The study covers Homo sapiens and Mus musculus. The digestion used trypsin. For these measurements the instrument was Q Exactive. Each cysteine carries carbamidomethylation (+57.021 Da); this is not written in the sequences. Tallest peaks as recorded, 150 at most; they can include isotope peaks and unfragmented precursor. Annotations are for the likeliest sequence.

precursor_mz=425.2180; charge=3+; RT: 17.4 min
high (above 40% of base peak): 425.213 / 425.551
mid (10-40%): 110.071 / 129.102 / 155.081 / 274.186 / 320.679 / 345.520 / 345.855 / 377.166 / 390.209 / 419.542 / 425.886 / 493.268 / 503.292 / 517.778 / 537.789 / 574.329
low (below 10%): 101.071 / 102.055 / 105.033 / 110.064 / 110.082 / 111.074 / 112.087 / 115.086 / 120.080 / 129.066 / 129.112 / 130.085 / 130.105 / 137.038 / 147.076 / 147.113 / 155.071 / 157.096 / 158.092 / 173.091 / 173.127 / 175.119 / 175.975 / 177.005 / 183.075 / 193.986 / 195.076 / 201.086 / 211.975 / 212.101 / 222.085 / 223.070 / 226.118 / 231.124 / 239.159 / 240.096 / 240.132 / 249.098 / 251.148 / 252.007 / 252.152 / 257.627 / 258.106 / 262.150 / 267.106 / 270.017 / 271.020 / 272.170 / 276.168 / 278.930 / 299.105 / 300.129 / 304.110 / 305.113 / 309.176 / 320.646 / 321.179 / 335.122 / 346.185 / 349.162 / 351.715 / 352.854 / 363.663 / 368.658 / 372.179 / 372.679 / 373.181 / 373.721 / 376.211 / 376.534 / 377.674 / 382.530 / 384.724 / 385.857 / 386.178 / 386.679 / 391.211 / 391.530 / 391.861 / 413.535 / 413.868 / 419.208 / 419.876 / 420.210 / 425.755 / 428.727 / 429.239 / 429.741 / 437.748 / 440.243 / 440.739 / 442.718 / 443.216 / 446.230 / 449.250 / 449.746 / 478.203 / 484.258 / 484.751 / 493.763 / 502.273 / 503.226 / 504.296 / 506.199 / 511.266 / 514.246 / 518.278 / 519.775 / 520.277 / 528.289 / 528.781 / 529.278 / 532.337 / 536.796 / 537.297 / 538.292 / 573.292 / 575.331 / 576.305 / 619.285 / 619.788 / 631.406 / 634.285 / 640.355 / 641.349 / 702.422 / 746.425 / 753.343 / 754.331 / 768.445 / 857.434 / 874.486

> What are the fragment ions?
175.119 y1+, 262.150 y2+, 390.209 y3+, 503.292 y4+, 640.355 y5+, 320.679 y5++, 768.445 y6+, 384.724 y6++, 449.250 y7++, 517.778 y8++, 345.520 y8+++, 240.096 b2+, 506.199 b4+, 634.285 b5+, 386.178 b6++, 442.718 b7++, 158.092 y1-NH3+, 376.211 y6-NH3++, 440.243 y7-H2O++, 440.739 y7-NH3++, 573.292 y9-NH3++, 222.085 b2-H2O+, 223.070 b2-NH3+, 753.343 b6-H2O+, 754.331 b6-NH3+, 212.101 a2+, 349.162 a3+, 478.203 a4+, 419.208 precursor-H2O+++, 419.542 precursor-NH3+++, 425.213 precursor+++, 249.098 internal-HE-H2O, 251.148 internal-HL, 267.106 internal-HE, 101.071 immonium Q, 102.055 immonium E, 110.071 immonium H, 112.087 immonium R-NH3, 129.112 immonium R, 111.074 immonium H isotope, 321.179 y5++ isotope, 345.855 y8+++ isotope, 346.185 y8+++ 2nd isotope, 386.679 b6++ isotope, 391.211 y3+ isotope, 419.876 precursor-NH3+++ isotope, 420.210 precursor-NH3+++ 2nd isotope, 425.551 precursor+++ isotope, 425.886 precursor+++ 2nd isotope, 443.216 b7++ isotope, 504.296 y4+ isotope, 518.278 y8++ isotope

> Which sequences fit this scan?
1) (-17.03)-QQHEKHLQSR	near certain